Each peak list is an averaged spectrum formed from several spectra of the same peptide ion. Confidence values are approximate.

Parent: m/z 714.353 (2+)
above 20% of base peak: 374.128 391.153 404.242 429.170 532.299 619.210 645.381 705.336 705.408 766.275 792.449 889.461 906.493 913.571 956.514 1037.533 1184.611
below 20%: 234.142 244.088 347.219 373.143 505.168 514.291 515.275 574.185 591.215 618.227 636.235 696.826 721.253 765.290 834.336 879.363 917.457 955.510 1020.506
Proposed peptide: QDFMNFLQGLSK
Estimated probability: 0.99
PTMs: none; Calculated mass: 1426.6915 Da; Intensity explained: 81%
Identified fragments: {"y2": 234.14, "b2": 244.09, "y3": 347.22, "b3-H2O": 373.14, "b3-NH3": 374.13, "b3": 391.15, "y4": 404.24, "b4-NH3": 505.17, "y5-H2O": 514.29, "y5-NH3": 515.28, "y5": 532.30, "b5-H2O": 618.23, "b5-NH3": 619.21, "b5": 636.24, "y6": 645.38, "prec-H2O++": 705.34, "b6-H2O": 765.29, "b6-NH3": 766.28, "y7": 792.45, "b7-NH3": 879.36, "y8-NH3": 889.46, "y8": 906.49, "y9-NH3": 1020.51, "y9": 1037.53, "y10": 1184.61}

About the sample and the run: Sampled organism(s): Zea mays. Tandem mass spectra were obtained by CID.